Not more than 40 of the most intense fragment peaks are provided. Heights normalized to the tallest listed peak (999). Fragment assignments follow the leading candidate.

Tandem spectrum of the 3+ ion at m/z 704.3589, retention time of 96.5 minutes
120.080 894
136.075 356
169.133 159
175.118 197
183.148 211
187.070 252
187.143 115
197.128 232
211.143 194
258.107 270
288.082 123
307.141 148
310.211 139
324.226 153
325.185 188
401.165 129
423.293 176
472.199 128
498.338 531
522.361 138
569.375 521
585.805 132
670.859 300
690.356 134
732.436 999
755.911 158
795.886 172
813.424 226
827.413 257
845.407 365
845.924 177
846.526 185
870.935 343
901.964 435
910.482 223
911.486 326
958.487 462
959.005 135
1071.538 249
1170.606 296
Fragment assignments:
* 187.070 = b2
* 258.107 = b3
* 288.082 = internal-DDG
* 307.141 = y2
* 401.165 = internal-LDDG
* 585.805 = y10^2
* 670.859 = y12^2
* 690.356 = y6
* 755.911 = y14^2
* 813.424 = y15^2
* 827.413 = y7
* 870.935 = y16^2
* 1071.538 = y9
* 1170.606 = y10
Candidate: EGALDDGLAVVLMHLQAAC(cam)K
Posterior probability: 0.99
Calculated mass: 2110.0551 Da
Mass error: -0.1 ppm
Intensity explained: 28%
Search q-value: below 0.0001
Observed mass: 2110.055 Da
Stretches of unproven order: E1-G2, G7-L8, A9-V10, L12-M13, L15-A18, C19-K20

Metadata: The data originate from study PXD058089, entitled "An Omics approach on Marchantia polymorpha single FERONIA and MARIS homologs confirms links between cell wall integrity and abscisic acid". The sample material stems from Marchantia polymorpha. Protease: trypsin. Mass spectrometer Q Exactive Plus, fragmentation HCD.